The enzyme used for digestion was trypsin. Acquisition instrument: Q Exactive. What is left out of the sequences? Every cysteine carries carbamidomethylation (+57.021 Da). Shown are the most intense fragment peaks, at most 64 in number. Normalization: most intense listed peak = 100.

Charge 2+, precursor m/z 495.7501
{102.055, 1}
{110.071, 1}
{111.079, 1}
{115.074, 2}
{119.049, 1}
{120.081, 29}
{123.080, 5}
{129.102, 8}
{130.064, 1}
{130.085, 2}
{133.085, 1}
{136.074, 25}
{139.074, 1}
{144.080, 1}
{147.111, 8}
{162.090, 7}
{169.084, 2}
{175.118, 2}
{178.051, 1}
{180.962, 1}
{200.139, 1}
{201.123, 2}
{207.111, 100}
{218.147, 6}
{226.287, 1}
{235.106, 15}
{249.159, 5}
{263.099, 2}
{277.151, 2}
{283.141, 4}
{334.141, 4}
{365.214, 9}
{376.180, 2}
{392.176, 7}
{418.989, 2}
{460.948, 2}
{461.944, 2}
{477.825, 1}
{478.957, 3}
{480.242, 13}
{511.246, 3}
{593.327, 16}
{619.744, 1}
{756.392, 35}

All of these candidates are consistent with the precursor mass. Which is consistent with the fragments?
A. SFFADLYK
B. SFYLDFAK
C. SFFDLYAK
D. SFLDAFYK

B: SFYLDFAK.

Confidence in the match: 99%
Interpreted peaks:
120.08,immonium F
129.10,y_1-H2O
130.09,y_1-NH3
136.07,immonium Y
147.11,y_1
200.14,y_2-H2O
201.12,y_2-NH3
207.11,a_2
218.15,y_2
235.11,b_2
249.16,int YL-CO
263.10,int DF
277.15,int YL
365.21,y_3
376.18,int LDF
392.18,int YLD
480.24,y_4
511.25,b_4
593.33,y_5
756.39,y_6